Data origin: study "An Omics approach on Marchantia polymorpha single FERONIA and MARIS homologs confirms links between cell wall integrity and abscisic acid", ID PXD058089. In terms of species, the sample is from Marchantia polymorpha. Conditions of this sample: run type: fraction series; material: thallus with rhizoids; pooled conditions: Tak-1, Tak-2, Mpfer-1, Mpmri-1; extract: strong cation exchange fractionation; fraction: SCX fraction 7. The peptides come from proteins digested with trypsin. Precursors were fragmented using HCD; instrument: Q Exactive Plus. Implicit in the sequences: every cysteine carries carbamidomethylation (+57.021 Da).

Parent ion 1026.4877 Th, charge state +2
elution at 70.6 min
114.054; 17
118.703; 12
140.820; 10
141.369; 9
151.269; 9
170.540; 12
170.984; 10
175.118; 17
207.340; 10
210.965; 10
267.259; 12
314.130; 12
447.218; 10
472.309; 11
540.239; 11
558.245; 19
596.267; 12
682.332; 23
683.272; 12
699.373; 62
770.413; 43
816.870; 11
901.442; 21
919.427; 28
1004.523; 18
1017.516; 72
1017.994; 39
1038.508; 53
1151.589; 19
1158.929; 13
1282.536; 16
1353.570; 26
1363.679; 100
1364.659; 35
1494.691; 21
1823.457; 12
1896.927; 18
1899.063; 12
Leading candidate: VDSQQMPDIHMAPGELQR, probability 99%
Mods: none; Chemical formula: C85H138N26O29S2; Theoretical neutral mass: 2050.9564 Da; Intensity explained: 54%; Cleavages seen: 9 of 17; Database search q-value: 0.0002; Source protein: RAF-like serine/threonine-protein kinase PRAF (PRAF, A0A2R6XIK6); Location: 512-529; Neutral mass: 2050.961 Da; Residues whose order the peaks leave open: V1-D2, S3-Q5, P7-D8, P13-Q17
Peak annotations: 175.118 y1; 540.239 b5-H2O; 558.245 b5; 682.332 y12^2; 699.373 y6; 770.413 y7; 901.442 y8; 919.427 y16^2; 1038.508 y9; 1151.589 y10; 1282.536 b11; 1353.570 b12; 1363.679 y12; 1494.691 y13